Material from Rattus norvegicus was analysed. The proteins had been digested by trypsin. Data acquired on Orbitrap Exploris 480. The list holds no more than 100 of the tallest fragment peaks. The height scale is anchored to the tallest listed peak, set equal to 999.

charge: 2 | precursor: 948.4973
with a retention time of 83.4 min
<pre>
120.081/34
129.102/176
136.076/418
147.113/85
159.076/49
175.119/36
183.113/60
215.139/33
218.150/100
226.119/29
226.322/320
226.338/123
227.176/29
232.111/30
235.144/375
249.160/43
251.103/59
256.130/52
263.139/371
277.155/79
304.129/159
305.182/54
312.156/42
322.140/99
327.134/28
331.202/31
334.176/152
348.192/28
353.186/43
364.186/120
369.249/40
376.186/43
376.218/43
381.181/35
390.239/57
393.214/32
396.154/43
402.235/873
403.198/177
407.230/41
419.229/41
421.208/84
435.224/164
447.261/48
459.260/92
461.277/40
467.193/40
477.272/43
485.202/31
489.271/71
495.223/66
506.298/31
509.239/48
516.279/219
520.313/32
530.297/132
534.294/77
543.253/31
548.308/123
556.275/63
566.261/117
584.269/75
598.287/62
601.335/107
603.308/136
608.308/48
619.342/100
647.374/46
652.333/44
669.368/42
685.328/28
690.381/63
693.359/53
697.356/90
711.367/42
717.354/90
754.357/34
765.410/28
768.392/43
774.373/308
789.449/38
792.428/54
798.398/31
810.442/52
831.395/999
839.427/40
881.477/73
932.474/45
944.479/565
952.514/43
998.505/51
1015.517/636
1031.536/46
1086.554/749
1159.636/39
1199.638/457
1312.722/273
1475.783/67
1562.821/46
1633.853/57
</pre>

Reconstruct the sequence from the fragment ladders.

A precursor at m/z 948.4973 with charge 2+ means a neutral mass of 1894.980 Da.

The y ladder begins at 19.018 (water plus a proton) and is read from the C-terminus:
y1 147.113: +128.095 = K
y2 218.150: +71.037 = A
y3 305.182: +87.032 = S
y4 402.235: +97.053 = P
y5 516.279: +114.044 = N
y6 603.308: +87.029 = S
y7 717.354: +114.046 = N
y8 774.373: +57.019 = G
y9 831.395: +57.022 = G
y10 944.479: +113.084 = L/I
y11 1015.517: +71.038 = A
y12 1086.554: +71.037 = A
y13 1199.638: +113.084 = L/I
y14 1312.722: +113.084 = L/I
y15 1475.783: +163.061 = Y
y16 1562.821: +87.038 = S
y17 1633.853: +71.032 = A
MH+ minus the last y ion: 262.13 = possibly V + Y (order not shown)

The b series goes from the N-terminus, and its starting value is a proton (1.007):
b2 263.139: +262.132 = possibly V + Y (order not shown)
b3 334.176: +71.037 = A
b4 421.208: +87.032 = S
b5 584.269: +163.061 = Y
b6 697.356: +113.087 = L/I
b7 810.442: +113.086 = L/I
b8 881.477: +71.035 = A
b9 952.514: +71.037 = A

Sequence with mass gaps: [gap 262.132]ASYLLAALGGNSNPSAK. L is written for L/I.

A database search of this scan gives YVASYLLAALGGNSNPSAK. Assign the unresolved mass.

The gap of 262.132 is YV, calculated 262.132.
Whole peptide: calculated 1894.979 Da, measured 1894.980.

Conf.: 0.99
Fragment assignments:
  831.395 y9
  402.235 y4
  1086.554 y12
  1015.517 y11
  944.479 y10
  1199.638 y13
  136.076 Y immonium
  235.144 a2
  263.139 b2
  774.373 y8
  1312.722 y14
  516.279 y5
  403.198 b4-H2O
  129.102 y1-H2O
  435.224 internal-ASYL
  304.129 internal-ASY-H2O
  334.176 b3
  603.308 y6
  364.186 internal-SYL
  566.261 b5-H2O
  218.150 y2
  322.140 internal-ASY
  717.354 y7
  697.356 b6
  147.113 y1
  421.208 b4
  277.155 internal-YL
  584.269 b5
  881.477 b8
  1475.783 y15
  556.275 a5
  251.103 internal-SY
  390.239 internal-YLL
  1633.853 y17
  305.182 y3
  792.428 b7-H2O
  256.130 internal-PSA
  810.442 b7
  159.076 internal-AS
  1562.821 y16
  952.514 b9
  477.272 internal-SYLL
  249.160 internal-YL-CO
  369.249 internal-LLAA
  461.277 internal-YLLA
  393.214 a4
  227.176 internal-LL